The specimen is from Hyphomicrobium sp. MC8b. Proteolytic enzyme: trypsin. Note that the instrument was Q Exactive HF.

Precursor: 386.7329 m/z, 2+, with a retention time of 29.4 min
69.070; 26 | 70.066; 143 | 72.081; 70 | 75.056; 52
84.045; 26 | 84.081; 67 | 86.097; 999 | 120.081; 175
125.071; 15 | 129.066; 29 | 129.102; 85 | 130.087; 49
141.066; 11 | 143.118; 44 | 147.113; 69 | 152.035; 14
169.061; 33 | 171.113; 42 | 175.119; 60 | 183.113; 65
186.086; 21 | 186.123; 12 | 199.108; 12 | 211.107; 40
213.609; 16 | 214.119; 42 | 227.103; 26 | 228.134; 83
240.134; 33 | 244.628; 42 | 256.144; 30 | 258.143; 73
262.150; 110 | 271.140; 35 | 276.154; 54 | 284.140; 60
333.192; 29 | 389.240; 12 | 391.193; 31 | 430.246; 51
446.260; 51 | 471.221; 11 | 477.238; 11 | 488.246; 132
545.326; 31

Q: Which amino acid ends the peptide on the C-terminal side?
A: Lysine (K).

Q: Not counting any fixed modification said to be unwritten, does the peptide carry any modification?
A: The answer is no.

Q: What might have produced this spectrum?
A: LNVGIEK
Confidence: 0.98
Lower-ranked matches: none

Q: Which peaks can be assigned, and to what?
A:
86.097 imm. L/I
129.102 y1-H2O
228.134 b2
258.143 y2-H2O
72.081 imm. V
147.113 y1
84.081 imm. K-NH3
276.154 y2
446.260 y4
130.087 y1-NH3
143.118 int. GI-CO
171.113 int. GI
214.119 int. NV
211.107 b2-NH3
271.140 int. NVG
545.326 y5
84.045 imm. E-H2O
186.123 int. NV-CO
389.240 y3